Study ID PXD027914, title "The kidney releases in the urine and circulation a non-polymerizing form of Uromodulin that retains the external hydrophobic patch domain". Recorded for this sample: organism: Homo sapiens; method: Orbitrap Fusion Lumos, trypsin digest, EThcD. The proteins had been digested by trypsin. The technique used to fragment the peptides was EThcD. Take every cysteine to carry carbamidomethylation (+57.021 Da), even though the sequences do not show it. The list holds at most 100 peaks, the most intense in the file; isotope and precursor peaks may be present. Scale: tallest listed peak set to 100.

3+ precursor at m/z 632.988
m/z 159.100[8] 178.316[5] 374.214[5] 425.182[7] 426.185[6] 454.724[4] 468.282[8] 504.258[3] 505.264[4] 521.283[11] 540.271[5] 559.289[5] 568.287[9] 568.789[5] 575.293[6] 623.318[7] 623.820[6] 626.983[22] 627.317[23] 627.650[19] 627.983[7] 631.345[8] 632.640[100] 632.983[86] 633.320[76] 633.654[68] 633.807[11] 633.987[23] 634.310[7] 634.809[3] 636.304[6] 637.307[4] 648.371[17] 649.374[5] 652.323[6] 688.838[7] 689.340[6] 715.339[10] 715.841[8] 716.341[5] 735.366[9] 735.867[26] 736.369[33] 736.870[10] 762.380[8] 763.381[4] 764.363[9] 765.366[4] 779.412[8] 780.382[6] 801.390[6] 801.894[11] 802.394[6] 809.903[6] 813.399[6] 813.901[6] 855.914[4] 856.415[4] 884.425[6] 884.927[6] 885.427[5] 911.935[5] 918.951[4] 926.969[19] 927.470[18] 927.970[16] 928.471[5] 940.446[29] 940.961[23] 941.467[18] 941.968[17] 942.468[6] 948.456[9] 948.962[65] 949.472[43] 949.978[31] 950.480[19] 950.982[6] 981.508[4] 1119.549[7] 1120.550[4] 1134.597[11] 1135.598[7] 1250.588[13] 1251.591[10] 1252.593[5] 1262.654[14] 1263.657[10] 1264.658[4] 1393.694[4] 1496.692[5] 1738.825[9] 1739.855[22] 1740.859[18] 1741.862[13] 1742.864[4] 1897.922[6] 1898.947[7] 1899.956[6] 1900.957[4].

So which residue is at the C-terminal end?
R = arginine.

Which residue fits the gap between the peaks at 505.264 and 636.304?
A gap of 131.040 fits methionine (M), residue mass 131.040.

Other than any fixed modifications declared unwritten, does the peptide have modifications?
No.

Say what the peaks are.
374.214	y3
521.283	y4
652.323	y5
780.382	y6
454.724	y7++
504.258	y8++
568.287	y9++
715.339	y11++
813.399	y13++
159.100	z1
505.264	z4
636.304	z5
764.363	z6
1119.549	z9
1250.588	z10
855.914	z14++
884.425	z15++
468.282	b5
631.345	b6
762.380	b7
648.371	c6
779.412	c7
1134.597	c10
1262.654	c11
1393.694	c12
1739.855	c15
765.366	z6+H
1120.550	z9+H
1251.591	z10+H
626.983	precursor-H2O+++
632.983	precursor+++
568.789	y9++ isotope
627.317	precursor-H2O+++ isotope
627.650	precursor-H2O+++ 2nd isotope
627.983	precursor-H2O+++ 3rd isotope
633.320	precursor+++ isotope
633.654	precursor+++ 2nd isotope
633.987	precursor+++ 3rd isotope
637.307	z5 isotope
649.374	c6 isotope
715.841	y11++ isotope
716.341	y11++ 2nd isotope
763.381	b7 isotope
813.901	y13++ isotope
856.415	z14++ isotope
884.927	z15++ isotope
885.427	z15++ 2nd isotope
1135.598	c10 isotope
1252.593	z10+H isotope
1263.657	c11 isotope
1264.658	c11 2nd isotope
1740.859	c15 isotope
1741.862	c15 2nd isotope
1742.864	c15 3rd isotope

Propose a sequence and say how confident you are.
LGTPVYMQVQQMFAQR
Reliability: high
Competing matches: none in contention

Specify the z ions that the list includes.
z1, z4, z5, z6, z9, z10, z14 and z15.